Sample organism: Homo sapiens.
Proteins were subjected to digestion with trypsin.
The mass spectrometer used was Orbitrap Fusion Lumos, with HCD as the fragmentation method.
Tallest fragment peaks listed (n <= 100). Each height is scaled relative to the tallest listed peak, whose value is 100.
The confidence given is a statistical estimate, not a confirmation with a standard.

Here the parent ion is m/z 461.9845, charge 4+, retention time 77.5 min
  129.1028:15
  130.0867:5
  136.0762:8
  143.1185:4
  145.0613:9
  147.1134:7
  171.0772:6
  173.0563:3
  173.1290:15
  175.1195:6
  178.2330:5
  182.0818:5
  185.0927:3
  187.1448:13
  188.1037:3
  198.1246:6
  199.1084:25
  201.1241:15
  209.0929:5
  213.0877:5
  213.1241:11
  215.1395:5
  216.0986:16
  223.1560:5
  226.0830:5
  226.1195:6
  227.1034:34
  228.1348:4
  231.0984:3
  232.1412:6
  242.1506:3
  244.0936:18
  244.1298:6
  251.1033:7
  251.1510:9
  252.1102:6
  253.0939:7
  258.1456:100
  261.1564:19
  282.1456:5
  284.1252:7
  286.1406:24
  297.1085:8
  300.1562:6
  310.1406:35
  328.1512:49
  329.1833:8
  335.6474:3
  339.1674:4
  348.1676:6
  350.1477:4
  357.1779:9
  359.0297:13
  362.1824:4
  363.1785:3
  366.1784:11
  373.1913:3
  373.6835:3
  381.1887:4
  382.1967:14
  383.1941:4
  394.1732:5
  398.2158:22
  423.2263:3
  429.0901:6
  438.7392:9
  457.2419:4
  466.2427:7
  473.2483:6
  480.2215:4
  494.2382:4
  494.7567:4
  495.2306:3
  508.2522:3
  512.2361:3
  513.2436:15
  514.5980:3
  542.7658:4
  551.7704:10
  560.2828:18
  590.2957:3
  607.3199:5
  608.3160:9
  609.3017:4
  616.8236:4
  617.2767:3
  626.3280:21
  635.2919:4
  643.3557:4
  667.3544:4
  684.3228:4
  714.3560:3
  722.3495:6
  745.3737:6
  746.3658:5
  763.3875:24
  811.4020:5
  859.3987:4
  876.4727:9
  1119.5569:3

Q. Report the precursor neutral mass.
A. Multiplying (m/z − 1.00728) by 4 gives a neutral mass of 1843.909 Da.

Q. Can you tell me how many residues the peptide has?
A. 15 residues long.

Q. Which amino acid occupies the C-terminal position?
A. Lysine (K)

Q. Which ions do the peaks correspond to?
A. a(2) = 258.1456, int PET = 328.1512, int PET-H2O = 310.1406, int PE = 227.1034, int PE-CO = 199.1084, y(6) = 763.3875, b(2) = 286.1406, y(3) = 398.2158, y(5) = 626.3280, y(2) = 261.1564, y(9)++ = 560.2828, int NE = 244.0936, int NE-CO = 216.0986, y(1)-H2O = 129.1028, y(4) = 513.2436, y(6)++ = 382.1967, int TL-CO = 187.1448, int HLD = 366.1784, y(9)-NH3++ = 551.7704, int LH = 251.1510, a(1) = 145.0613, y(7) = 876.4727, int LNE = 357.1779, y(5)-H2O = 608.3160, y(7)++ = 438.7392, int TLN = 329.1833, y(1) = 147.1134, int DH = 253.0939, y(6)-H2O = 745.3737, int HN = 252.1102, y(2)-NH3 = 244.1298, y(6)-NH3 = 746.3658, int LH-CO = 223.1560, y(1)-NH3 = 130.0867, int ET-H2O = 213.0877, int TL = 215.1395, int PE-H2O = 209.0929, int NE-H2O = 226.0830, y(10)++ = 616.8236, y(3)-NH3 = 381.1887, int LNE-H2O = 339.1674, int LN = 228.1348, int LDHN = 480.2215, int PETLNE = 684.3228, y(11)++ = 667.3544, y(5)-NH3 = 609.3017, int NELH = 494.2382, b(3) = 383.1941, y(9) = 1119.5569, y(6)-H2O++ = 373.1913, int ET = 231.0984, b(4) = 512.2361, b(1) = 173.0563, y(6)-NH3++ = 373.6835, y(4)-H2O = 495.2306

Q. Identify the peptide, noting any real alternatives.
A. [Carbamidomethyl]-DLPETLNELHLDHNK (prob. 85%) or something unlisted (prob. 15%)

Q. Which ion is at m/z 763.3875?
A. You are looking at y(6) at m/z 763.3875, which corresponds to the last 6 residues (HLDHNK), charge 1+.